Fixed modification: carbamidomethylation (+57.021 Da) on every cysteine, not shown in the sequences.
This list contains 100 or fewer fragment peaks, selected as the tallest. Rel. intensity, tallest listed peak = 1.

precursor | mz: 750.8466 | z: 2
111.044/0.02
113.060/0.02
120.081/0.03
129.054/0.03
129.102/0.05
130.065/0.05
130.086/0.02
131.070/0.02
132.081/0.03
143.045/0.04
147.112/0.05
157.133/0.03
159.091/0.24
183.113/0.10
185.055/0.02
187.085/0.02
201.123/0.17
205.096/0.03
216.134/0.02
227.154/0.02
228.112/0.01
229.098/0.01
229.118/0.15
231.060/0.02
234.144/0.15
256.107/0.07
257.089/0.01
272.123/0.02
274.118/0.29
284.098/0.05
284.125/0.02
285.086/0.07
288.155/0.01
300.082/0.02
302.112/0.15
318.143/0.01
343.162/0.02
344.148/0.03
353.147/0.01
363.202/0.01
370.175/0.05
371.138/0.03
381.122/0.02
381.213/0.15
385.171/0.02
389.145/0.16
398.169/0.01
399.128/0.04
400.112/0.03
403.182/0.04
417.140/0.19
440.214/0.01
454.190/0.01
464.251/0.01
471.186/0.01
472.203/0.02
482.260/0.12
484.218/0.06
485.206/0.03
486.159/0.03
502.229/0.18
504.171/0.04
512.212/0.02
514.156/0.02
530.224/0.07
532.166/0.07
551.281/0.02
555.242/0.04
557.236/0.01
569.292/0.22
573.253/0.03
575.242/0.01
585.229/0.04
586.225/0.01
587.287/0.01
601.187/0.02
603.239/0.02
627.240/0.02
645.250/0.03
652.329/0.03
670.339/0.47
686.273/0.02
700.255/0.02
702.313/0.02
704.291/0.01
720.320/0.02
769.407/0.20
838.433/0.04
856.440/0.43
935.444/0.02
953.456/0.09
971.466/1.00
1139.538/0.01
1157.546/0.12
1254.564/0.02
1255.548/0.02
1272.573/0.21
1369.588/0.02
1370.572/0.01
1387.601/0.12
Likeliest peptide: LDN[Deamidated]WDSVTSTFSK
How sure: almost certain
Modified residues: deamidation on N3; Calculated mass: 1499.6780 Da; Error: +0.4 ppm; Source protein: Apolipoprotein A-I (APOA1, P02647); Protein positions: 71-83; Taxon: Homo sapiens
Fragment annotation:
* 120.08 = imm(F)
* 129.10 = y1-H2O
* 130.09 = y1-NH3
* 147.11 = y1
* 159.09 = imm(W)
* 201.12 = a2
* 216.13 = y2-H2O
* 229.12 = b2
* 231.06 = int DN[Deamidated]
* 234.14 = y2
* 274.12 = int N[Deamidated]W-CO
* 288.16 = int SVT
* 302.11 = int N[Deamidated]W
* 344.15 = b3
* 363.20 = y3-H2O
* 371.14 = int WDS-H2O
* 381.21 = y3
* 389.15 = int WDS
* 403.18 = int DSVT
* 417.14 = int DN[Deamidated]W
* 464.25 = y4-H2O
* 482.26 = y4
* 502.23 = a4
* 504.17 = int N[Deamidated]WDS
* 512.21 = b4-H2O
* 530.22 = b4
* 532.17 = int DN[Deamidated]WD
* 551.28 = y5-H2O
* 569.29 = y5
* 627.24 = b5-H2O
* 645.25 = b5
* 652.33 = y6-H2O
* 670.34 = y6
* 769.41 = y7
* 838.43 = y8-H2O
* 856.44 = y8
* 953.46 = y9-H2O
* 971.47 = y9
* 1139.54 = y10-H2O
* 1157.55 = y10
* 1254.56 = y11-H2O
* 1255.55 = y11-NH3
* 1272.57 = y11
* 1369.59 = y12-H2O
* 1370.57 = y12-NH3
* 1387.60 = y12

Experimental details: The sample was taken from Homo sapiens. HDL isolated from plasma, digested; peptides separated by strong cation exchange in salt steps (2–500 mM) followed by reversed-phase LC-MS/MS on a Q Exactive. Sample conditions: material: high density lipoprotein (HDL) particles; clinical group: chronic heart failure, NYHA class IIIb; fraction: SCX salt step 10 mM; method: 2D SCX/RP LC-MS/MS, Q Exactive. MS/MS fragmentation: HCD.